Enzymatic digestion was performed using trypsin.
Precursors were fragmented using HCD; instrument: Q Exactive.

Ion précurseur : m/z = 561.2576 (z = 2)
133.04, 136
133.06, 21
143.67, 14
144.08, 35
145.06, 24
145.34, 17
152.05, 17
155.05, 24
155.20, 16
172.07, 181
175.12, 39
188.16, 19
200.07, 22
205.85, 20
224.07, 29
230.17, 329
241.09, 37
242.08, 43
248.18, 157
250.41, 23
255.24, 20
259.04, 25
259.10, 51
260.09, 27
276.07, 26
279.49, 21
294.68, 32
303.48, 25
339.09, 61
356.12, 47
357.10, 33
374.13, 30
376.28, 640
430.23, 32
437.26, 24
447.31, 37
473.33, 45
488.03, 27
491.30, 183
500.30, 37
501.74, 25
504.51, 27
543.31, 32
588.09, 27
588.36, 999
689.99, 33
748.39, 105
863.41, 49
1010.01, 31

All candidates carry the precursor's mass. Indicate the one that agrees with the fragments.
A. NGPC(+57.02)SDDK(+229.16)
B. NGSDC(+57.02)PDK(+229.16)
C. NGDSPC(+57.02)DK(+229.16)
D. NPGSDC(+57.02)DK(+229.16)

NGSDC(+57.02)PDK(+229.16), candidate B. The counts of b and y ions that match are 3 for A, 8 for B, 5 for C and 2 for D.

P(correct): 0.99
Peak identities:
588.36: y3
376.28: y1
230.17: cleaved tag
491.30: y2
172.07: b2
133.04: immonium C(cam)
748.39: y4
259.10: b3
863.41: y5
356.12: b4-18
242.08: b3-17
241.09: b3-18
144.08: a2
357.10: b4-17
374.13: b4
260.09: int GSD
276.07: int DC(+57.02)
155.05: b2-17
145.06: int GS